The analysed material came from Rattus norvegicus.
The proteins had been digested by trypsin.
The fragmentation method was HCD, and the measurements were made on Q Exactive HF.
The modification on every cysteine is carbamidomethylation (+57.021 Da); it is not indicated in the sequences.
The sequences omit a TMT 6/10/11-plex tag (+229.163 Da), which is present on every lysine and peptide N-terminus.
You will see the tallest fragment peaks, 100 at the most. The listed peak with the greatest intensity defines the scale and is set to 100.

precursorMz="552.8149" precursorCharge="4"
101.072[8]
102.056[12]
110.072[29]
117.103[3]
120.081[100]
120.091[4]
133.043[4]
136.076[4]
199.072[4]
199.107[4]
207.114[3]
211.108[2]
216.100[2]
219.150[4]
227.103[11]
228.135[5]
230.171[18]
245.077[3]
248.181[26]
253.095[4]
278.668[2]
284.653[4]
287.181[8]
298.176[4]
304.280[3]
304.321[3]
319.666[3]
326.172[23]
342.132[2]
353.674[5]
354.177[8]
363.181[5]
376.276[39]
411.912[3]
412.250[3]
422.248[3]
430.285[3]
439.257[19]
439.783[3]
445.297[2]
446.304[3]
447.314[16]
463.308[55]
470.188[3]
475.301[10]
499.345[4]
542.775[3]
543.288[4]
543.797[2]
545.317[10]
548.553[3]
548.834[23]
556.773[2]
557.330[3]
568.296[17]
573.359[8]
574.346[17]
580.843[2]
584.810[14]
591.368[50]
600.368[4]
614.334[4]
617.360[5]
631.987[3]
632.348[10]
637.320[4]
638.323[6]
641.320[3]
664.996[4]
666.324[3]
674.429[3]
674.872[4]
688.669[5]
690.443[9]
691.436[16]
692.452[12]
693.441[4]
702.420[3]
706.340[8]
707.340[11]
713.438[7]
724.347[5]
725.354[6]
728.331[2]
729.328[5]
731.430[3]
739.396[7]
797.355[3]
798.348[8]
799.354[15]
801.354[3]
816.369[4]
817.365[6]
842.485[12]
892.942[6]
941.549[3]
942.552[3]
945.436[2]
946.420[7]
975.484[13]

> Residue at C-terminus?
The residue is lysine (K).

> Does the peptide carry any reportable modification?
The answer is no.

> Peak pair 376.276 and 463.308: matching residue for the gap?
The peaks are 87.032 apart, matching serine (S) with residue mass 87.032.

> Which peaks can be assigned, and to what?
376.276 (y(1) +K) | 463.308 (y(2) +S) | 600.368 (y(3) +H) | 584.810 (y(8)(2+)) | 499.345 (b(3) +VGL) | 713.438 (b(5) +VD) | 842.485 (b(6) +E) | 941.549 (b(7) +V) | 445.297 (y(2)-H2O) | 674.872 (y(10)-H2O(2+)) | 739.396 (y(11)-H2O(2+)) | 548.553 (precursor-NH3(4+)) | 326.172 (int(VPE)) | 342.132 (int(PED)) | 470.188 (int(PEDQ)) | 101.072 (immonium Q) | 102.056 (immonium E) | 110.072 (immonium H) | 230.171 (tag ion) | 942.552 (b(7) isotope)

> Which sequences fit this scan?
- VGLVDEVVPEDQVHSK 99%

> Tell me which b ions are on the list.
b3, b5, b6 and b7.

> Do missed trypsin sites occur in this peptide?
Missed sites: 0.